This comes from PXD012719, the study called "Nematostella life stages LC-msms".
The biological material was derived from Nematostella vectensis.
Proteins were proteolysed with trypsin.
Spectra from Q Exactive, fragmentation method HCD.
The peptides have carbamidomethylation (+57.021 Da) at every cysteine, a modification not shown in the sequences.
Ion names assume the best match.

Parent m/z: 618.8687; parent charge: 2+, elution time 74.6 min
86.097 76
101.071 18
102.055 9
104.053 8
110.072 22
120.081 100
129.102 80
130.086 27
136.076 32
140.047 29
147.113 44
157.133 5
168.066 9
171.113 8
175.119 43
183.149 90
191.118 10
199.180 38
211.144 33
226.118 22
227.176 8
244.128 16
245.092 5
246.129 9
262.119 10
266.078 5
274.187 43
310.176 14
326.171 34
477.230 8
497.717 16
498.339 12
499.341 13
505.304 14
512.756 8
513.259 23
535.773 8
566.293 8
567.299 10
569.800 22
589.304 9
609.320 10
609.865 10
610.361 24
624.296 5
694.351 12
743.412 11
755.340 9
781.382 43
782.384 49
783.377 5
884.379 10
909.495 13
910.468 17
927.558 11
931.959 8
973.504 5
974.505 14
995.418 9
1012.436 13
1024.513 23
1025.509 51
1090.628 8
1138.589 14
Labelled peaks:
mz,ion
86.10,immonium L/I
129.10,y1-H2O
130.09,y1-NH3
136.08,immonium Y
147.11,y1
310.18,y2
609.87,p-H2O(2+)
610.36,p-NH3(2+)
927.56,b9
1090.63,b10
First choice: RSILLSIGSYK
Estimated confidence: 60%
Alternative assignments: n/a
Observed mass: 1235.723 Da